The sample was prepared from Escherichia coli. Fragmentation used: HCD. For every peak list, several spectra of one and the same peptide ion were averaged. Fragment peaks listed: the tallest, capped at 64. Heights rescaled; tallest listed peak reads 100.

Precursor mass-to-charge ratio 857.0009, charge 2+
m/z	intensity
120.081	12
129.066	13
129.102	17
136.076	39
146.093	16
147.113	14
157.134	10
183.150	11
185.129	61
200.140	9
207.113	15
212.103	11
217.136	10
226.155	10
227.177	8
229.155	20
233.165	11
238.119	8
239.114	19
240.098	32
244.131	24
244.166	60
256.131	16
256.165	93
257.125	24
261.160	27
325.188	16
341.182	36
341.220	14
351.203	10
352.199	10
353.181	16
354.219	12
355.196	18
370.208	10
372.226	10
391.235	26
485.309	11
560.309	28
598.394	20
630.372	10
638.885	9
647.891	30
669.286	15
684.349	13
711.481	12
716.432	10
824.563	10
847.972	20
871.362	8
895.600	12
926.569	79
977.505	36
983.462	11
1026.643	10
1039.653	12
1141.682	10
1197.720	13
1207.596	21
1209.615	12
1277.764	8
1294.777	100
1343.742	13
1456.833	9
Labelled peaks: {"129.10": "y1-H2O+", "136.08": "imm. Y", "147.11": "y1+", "157.13": "a2+", "185.13": "b2+", "238.12": "internal-PGT-H2O", "256.13": "internal-PGT", "256.17": "b3+", "325.19": "internal-PIN", "341.22": "internal-INL", "638.89": "y12-H2O++", "647.89": "y12++", "716.43": "y6+", "926.57": "y8+", "1039.65": "y9+", "1197.72": "y11+", "1294.78": "y12+"}
Interpretation: LAAYPGTLPINLTQLK
Probability: 0.99
Modifications: none | Calculated monoisotopic mass: 1711.9873 Da | Order taken from the database: L1-A2, G6-T7, P9-I10, N11-L15